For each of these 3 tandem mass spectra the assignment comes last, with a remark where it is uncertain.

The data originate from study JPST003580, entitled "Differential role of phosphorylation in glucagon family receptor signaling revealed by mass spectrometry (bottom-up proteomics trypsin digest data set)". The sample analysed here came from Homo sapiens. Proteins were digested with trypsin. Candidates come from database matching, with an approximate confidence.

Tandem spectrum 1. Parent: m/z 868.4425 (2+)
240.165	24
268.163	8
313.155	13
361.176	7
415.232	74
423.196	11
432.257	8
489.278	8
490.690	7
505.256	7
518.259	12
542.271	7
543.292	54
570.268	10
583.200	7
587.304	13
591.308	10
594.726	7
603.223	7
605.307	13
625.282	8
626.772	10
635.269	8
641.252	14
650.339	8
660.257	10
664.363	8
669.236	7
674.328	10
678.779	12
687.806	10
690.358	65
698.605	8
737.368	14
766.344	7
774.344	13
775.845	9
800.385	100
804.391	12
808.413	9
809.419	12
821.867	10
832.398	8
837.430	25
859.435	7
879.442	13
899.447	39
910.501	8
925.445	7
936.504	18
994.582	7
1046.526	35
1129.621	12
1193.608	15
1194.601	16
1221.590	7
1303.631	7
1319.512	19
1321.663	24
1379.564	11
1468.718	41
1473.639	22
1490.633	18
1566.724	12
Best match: EQTLAQIDFMQKQR
Estimated probability: 0.60
Could also be: anything else (0.40)
Ion assignments: 690.358: y5 | 837.430: y6 | 1193.608: y9 | 899.447: b8 | 1046.526: b9 | 859.435: precursor-H2O++ | 1194.601: y9 M+1

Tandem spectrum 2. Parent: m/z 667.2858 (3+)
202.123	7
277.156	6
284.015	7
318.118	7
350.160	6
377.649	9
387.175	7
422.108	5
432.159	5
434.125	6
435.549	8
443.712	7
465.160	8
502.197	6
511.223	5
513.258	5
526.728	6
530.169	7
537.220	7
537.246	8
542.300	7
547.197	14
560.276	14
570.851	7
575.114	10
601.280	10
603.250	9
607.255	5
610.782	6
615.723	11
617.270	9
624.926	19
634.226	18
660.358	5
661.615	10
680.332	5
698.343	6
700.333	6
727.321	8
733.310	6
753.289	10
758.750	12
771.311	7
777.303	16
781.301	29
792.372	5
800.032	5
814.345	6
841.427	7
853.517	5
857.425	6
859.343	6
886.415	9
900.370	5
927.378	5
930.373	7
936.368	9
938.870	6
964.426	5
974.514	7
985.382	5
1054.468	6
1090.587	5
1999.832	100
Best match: C[+57.0215]RDDSFFGETSHNYHK
Estimated probability: 0.99
Could also be: nothing close
Calculated mass: 1998.8279 Da | Mass error: +3.8 ppm | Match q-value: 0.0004 | From protein: Matrin-3 (MATR3, P43243) | Location: 230-245
Ion assignments: 698.343: y5 | 886.415: y7 | 443.712: y7++ | 727.321: y12++ | 432.159: b3 | 547.197: b4 | 634.226: b5 | 781.301: b6 | 985.382: b8 | 777.303: b13++ | 927.378: b15++ | 1054.468: y9-H2O | 601.280: y10-H2O++ | 530.169: b4-NH3 | 661.615: precursor-NH3+++ | 1999.832: precursor | 465.160: int(DDSF)

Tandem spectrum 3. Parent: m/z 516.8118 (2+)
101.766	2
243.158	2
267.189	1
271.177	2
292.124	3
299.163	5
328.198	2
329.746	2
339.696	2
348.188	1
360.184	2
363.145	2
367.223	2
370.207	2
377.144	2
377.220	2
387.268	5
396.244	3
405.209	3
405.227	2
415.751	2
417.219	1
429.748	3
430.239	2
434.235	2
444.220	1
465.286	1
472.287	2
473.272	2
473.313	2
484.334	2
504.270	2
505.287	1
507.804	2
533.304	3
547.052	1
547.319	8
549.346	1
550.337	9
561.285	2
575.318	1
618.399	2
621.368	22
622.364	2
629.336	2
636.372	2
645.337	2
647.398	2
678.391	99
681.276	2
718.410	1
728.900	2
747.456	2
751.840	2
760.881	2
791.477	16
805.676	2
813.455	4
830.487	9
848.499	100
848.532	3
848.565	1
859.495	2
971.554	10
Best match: AIGIGAYLVR
Estimated probability: 0.99
Could also be: nothing close
Calculated mass: 1031.6128 Da | Mass error: -3.6 ppm | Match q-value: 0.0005
Ion assignments: 387.268: y3 | 550.337: y4 | 621.368: y5 | 678.391: y6 | 339.696: y6++ | 791.477: y7 | 396.244: y7++ | 848.499: y8 | 533.304: y4-NH3 | 465.286: b6-H2O | 507.804: precursor-H2O++ | 348.188: int(AYL)